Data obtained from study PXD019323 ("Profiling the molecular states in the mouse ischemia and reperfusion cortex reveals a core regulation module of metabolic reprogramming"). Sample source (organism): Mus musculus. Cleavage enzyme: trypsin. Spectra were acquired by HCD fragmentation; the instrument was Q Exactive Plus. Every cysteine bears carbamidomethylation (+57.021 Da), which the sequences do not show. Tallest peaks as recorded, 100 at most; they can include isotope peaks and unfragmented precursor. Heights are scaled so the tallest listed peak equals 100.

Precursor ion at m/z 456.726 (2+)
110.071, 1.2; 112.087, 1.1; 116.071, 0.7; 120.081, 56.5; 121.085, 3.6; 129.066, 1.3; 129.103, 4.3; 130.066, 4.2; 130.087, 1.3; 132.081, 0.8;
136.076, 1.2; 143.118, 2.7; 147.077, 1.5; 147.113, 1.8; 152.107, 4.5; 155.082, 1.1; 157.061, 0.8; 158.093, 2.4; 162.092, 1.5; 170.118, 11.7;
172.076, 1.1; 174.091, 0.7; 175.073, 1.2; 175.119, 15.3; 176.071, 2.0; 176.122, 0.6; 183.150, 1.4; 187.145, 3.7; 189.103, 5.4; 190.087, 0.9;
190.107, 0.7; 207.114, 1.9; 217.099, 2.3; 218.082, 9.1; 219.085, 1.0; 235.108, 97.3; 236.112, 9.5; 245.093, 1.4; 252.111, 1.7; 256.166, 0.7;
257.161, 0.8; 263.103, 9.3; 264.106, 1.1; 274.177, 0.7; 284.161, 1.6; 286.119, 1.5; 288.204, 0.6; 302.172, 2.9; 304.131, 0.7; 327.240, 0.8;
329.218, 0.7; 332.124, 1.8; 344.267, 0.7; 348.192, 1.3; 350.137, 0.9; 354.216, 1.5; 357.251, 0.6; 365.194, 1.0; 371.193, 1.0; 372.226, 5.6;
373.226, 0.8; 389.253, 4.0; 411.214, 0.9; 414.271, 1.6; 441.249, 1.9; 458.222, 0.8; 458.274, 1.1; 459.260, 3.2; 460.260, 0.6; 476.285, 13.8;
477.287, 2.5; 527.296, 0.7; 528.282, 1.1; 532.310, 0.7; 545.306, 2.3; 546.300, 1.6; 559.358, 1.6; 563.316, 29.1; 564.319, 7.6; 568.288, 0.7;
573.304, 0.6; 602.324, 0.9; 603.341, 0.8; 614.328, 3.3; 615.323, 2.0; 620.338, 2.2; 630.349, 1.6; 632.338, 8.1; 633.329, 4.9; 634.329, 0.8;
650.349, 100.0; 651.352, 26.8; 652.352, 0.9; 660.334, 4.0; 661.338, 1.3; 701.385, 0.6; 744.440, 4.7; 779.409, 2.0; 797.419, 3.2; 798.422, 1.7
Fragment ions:
  112.087 imm(R-NH3)
  120.081 imm(F)
  121.085 imm(F) 13C
  147.077 SS-CO internal
  157.061 SS-H2O internal
  158.093 y1-NH3
  175.073 SS internal
  175.119 y1
  176.122 y1 13C
  235.108 a2
  236.112 a2 13C
  245.093 b2-H2O
  263.103 b2
  264.106 b2 13C
  274.177 SK[hydroxyisobutyryl]-CO internal
  284.161 SK[hydroxyisobutyryl]-H2O internal
  302.172 SK[hydroxyisobutyryl] internal
  332.124 b3-H2O
  350.137 b3
  372.226 y2-NH3
  373.226 y2-NH3 13C
  389.253 y2
  458.274 y3-H2O
  459.260 y3-NH3
  460.260 y3-NH3 13C
  476.285 y3
  477.287 y3 13C
  545.306 y4-H2O
  563.316 y4
  564.319 y4 13C
  632.338 y5-H2O
  650.349 y5
  651.352 y5 13C
  652.352 y5 13C2
  779.409 y6-H2O
  797.419 y6
  798.422 y6 13C
Candidate: DFSSSK[hydroxyisobutyryl]R
Confidence in the match: 90%
Other contenders: nothing close
Modified residues: hydroxyisobutyrylation on K6 | Explained intensity: 78% | Cleavages seen: 6 of 6 | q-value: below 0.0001 | Taxon: Mus musculus | Order taken from the database: none